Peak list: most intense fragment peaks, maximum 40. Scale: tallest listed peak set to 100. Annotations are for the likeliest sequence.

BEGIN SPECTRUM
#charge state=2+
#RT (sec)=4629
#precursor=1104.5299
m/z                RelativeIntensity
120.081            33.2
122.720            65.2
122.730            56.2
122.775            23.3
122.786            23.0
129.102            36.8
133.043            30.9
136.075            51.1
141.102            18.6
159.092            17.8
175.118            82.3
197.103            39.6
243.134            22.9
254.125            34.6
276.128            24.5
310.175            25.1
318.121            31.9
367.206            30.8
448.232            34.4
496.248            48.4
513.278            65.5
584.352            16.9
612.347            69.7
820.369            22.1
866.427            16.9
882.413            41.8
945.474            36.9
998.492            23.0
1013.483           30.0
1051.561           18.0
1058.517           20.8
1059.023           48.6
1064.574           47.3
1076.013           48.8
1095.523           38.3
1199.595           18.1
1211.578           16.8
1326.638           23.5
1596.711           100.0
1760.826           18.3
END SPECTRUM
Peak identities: y1 +R = 175.118; y3 +LC[Carbamidomethyl] = 448.232; y7 = 882.413; y10 +SLE = 1211.578; y13 +PC[Carbamidomethyl]Q = 1596.711; b4 = 513.278; b5 +V = 612.347; b11 = 1326.638; b15 = 1760.826; y2-NH3 = 318.121; b2-NH3 = 254.125; b3-NH3 = 367.206; b4-NH3 = 496.248; a5 = 584.352; prec-H2O 2+ = 1095.523; internal-LE = 243.134; immonium C(cam) = 133.043; immonium Y = 136.075
Possible peptides:
1) [Carbamidomethyl]-GRLEVPC[Carbamidomethyl]QSLEAYAELC[Carbamidomethyl]R	long shot, 30%
2) GRLE[Carbamidomethyl]VPC[Carbamidomethyl]QSLEAYAELC[Carbamidomethyl]R	long shot, 5%

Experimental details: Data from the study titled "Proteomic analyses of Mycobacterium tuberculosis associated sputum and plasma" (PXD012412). Species listed for the study: Mycobacterium tuberculosis and Homo sapiens. Proteins digested by filter-aided sample preparation (FASP) with trypsin; shotgun LC-MS/MS on an Ultimate 3000 nano-LC coupled to a Q Exactive mass spectrometer, data-dependent acquisition. Digestion was done with trypsin. Instrument and fragmentation method: Q Exactive, HCD.